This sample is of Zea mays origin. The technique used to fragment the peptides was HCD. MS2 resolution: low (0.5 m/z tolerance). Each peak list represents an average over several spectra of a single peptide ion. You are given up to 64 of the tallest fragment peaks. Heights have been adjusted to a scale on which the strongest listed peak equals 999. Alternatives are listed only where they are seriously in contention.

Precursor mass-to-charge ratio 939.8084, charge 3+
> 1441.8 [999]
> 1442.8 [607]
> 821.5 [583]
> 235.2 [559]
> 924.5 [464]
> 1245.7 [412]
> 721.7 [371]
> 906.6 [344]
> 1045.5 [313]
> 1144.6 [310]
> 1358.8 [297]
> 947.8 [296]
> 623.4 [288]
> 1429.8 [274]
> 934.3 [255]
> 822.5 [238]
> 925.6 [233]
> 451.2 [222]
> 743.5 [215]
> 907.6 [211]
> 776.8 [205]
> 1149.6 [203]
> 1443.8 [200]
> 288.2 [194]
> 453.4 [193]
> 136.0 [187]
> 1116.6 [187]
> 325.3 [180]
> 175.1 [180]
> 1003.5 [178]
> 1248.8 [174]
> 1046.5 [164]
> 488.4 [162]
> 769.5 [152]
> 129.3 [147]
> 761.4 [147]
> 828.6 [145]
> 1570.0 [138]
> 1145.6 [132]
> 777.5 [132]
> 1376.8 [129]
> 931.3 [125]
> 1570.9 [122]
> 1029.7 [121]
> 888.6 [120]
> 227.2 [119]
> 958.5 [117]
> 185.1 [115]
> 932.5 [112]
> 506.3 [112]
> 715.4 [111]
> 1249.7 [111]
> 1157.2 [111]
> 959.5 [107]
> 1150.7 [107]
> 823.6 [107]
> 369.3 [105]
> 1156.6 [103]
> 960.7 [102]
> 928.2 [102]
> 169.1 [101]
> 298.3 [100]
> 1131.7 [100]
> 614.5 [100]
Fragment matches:
175.1: y1
821.5: y6
958.5: y7
1045.5: y8
1144.6: y9
1441.8: y12
721.7: y12^2
1570.0: y13
947.8: y16^2
1156.6: y20^2
235.2: b2
506.3: b5
761.4: b8
924.5: b9
1149.6: b11
1376.8: b13
288.2: b3-H2O
488.4: b5-H2O
743.5: b8-H2O
906.6: b9-H2O
1003.5: b10-H2O
1131.7: b11-H2O
828.6: b16-H2O^2
1248.8: b12 or b23-H2O^2
822.5: y6 iso1
907.6: b9-H2O iso1
925.6: b9 iso1
1046.5: y8 iso1
1145.6: y9 iso1
1150.7: b11 iso1
1442.8: y12 iso1
1570.9: y13 iso1
Match: HPAVTPASYPQVQPSIVSHPSFWER (prob. 99%)
Chemical formula: C130H189N35O36
Bonds covered: 12 of 24